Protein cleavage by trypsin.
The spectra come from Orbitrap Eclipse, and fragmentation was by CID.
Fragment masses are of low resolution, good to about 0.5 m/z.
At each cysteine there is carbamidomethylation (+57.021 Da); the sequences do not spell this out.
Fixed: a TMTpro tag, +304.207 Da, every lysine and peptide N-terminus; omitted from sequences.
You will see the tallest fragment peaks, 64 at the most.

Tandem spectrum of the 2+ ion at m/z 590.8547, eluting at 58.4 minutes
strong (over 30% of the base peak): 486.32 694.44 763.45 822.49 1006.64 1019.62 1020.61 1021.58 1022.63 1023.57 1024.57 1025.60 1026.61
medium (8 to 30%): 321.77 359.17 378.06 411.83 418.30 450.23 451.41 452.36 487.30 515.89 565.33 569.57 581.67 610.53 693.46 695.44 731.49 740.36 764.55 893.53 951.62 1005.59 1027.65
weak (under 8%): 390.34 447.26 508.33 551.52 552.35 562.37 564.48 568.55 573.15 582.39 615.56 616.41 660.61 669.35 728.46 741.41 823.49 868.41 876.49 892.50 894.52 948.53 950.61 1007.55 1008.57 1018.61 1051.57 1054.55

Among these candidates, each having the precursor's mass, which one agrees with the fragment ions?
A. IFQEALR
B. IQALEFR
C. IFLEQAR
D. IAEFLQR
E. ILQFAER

Select A (IFQEALR). The b and y ion matches total 9 for A, 6 for B, 5 for C, 3 for D and 3 for E.

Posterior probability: 0.95
Explained peaks:
* 822.49 = b4
* 763.45 = y6
* 1006.64 = b6
* 893.53 = b5
* 359.17 = y3
* 418.30 = b1
* 581.67 = precursor-H2O^2
* 565.33 = b2
* 693.46 = b3
* 764.55 = y6 M+1
* 616.41 = y5
* 894.52 = b5 M+1
* 1007.55 = b6 M+1
* 876.49 = b5-NH3
* 390.34 = a1
* 823.49 = b4 M+1